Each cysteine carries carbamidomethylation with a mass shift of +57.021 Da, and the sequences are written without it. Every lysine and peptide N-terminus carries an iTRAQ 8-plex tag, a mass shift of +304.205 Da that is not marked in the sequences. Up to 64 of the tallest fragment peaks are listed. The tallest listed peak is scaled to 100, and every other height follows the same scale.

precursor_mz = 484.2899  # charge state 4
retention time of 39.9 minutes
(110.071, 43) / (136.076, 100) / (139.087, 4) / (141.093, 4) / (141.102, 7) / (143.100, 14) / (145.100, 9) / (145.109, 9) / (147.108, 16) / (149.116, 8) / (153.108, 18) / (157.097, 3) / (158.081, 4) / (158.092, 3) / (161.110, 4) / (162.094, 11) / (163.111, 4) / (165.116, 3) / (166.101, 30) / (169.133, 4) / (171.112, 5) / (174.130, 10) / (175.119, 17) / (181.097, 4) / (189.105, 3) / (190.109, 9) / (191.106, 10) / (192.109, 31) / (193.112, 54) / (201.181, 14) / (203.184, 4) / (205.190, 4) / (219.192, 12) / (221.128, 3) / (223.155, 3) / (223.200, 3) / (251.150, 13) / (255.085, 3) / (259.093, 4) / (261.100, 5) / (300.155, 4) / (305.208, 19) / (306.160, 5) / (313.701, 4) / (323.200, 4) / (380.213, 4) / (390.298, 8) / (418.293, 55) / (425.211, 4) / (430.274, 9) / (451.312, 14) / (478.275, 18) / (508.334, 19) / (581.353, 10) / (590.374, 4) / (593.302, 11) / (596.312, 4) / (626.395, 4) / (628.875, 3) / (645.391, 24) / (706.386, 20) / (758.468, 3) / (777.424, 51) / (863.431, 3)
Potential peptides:
#1 IYPTFLHLHGK - very strong, 99%
Calculated monoisotopic mass: 1933.1399 Da
Error: -4.9 ppm
Cleavages seen: 7 of 10
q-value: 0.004
Precursor neutral mass: 1933.130 Da
Peak labels: 136.076 imm(Y); 418.293 b1; 110.071 imm(H); 645.391 y3; 305.208 intact tag; 508.334 y2; 451.312 y1; 581.353 b2; 390.298 a1; 323.200 y3++; 596.312 int(PTFLH); 758.468 y4; 628.875 y8++

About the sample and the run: Protease used: trypsin. For these measurements the instrument was Q Exactive.